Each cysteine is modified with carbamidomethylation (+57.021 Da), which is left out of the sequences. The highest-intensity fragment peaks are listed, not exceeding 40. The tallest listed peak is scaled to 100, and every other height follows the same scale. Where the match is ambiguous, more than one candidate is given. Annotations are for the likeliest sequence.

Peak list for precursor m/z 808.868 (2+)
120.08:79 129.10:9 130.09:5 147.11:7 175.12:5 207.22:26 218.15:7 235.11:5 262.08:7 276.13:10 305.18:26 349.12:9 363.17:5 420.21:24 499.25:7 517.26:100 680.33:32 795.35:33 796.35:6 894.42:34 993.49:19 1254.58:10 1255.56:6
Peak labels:
mz,ion
147.11,y(1) +K
218.15,y(2) +A
305.18,y(3) +S
420.21,y(4) +N(+0.98)
517.26,y(5) +P
680.33,y(6) +Y
795.35,y(7) +D
894.42,y(8) +V
993.49,y(9) +V
1254.58,y(12) +GGM(+15.99)
276.13,b(3) +AGF
363.17,b(4) +S
129.10,y(1)-H2O
130.09,y(1)-NH3
499.25,y(5)-H2O
235.11,int(FS)
349.12,int(SGGM(+15.99))
120.08,immonium F
Rank 1: AGFSGGM(+15.99)VVDYPN(+0.98)SAK - 99%
Mods: oxidation on M7 and deamidation on N13 | Molecular formula: C70H105N17O25S | Calculated monoisotopic mass: 1615.7188 Da | Matched intensity: 89% | Bond coverage: 11 of 15 | Protein's organism: Homo sapiens | Observed mass: 1615.721 Da | Order not fixed by the main ion series: A1-F3, G5-M7

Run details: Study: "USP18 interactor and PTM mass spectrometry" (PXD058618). Taxonomy: Homo sapiens. Digest: trypsin. Precursors were fragmented using HCD; instrument: Q Exactive HF.